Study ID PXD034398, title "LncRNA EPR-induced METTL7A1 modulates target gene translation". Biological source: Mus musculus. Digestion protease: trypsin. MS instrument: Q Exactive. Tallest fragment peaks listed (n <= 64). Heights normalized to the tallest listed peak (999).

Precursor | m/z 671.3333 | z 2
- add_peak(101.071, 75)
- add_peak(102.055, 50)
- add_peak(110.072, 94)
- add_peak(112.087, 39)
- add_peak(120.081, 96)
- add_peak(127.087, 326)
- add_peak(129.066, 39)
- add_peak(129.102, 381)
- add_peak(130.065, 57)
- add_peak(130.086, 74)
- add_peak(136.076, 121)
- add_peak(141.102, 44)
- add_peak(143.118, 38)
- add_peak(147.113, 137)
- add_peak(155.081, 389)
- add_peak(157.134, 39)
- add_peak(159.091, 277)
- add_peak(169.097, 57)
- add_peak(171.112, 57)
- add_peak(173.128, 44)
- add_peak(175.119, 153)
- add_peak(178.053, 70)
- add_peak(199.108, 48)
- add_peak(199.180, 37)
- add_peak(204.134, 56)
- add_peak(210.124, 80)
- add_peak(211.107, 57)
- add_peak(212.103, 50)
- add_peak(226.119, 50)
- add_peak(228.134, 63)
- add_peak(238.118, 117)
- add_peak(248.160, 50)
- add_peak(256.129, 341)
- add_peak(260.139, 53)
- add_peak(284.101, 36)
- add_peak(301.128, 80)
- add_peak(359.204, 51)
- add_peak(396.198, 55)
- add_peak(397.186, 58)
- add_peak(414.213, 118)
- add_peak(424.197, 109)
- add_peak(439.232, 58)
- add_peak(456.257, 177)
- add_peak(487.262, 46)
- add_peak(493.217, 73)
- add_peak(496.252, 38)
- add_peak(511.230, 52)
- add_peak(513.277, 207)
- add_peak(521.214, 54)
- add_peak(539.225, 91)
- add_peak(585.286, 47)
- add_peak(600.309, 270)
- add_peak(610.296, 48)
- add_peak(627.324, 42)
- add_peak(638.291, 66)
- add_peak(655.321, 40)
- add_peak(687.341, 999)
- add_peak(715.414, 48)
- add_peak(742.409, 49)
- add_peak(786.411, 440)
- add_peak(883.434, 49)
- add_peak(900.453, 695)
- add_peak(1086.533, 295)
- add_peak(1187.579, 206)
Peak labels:
* 175.119 = y1+ +R
* 359.204 = y3+ +PS
* 456.257 = y4+ +P
* 513.277 = y5+ +G
* 600.309 = y6+ +S
* 687.341 = y7+ +S
* 786.411 = y8+ +V
* 900.453 = y9+ +N
* 1086.533 = y10+ +W
* 1187.579 = y11+ +T
* 155.081 = b2+ +GP
* 256.129 = b3+ +T
* 655.321 = b6+ +WNV
* 439.232 = y4-NH3+
* 496.252 = y5-NH3+
* 883.434 = y9-NH3+
* 585.286 = y11-H2O++
* 238.118 = b3-H2O+
* 424.197 = b4-H2O+
* 539.225 = b5-NH3+
* 638.291 = b6-NH3+
* 127.087 = a2+
* 228.134 = a3+
* 627.324 = a6+
* 171.112 = internal PT-CO
* 199.108 = internal PT
* 301.128 = internal WN
* 112.087 = R-NH3 immonium
* 159.091 = W immonium
What it could be:
1. GPTWNVSSGPPSR, probability 90%
PTMs: none | Elemental formula: C58H88N18O19 | Error: +3.5 ppm | Explained intensity: 70% | Cleavages seen: 10 of 12 | Protein match: RIKEN cDNA 2900026A02 gene (2900026A02Rik, A0A1B0GR85) | Residues: 850-862 | Protein's organism: Mus musculus | Precursor neutral mass: 1340.652 Da | Order not fixed by the main ion series: G1-P2, P11-S12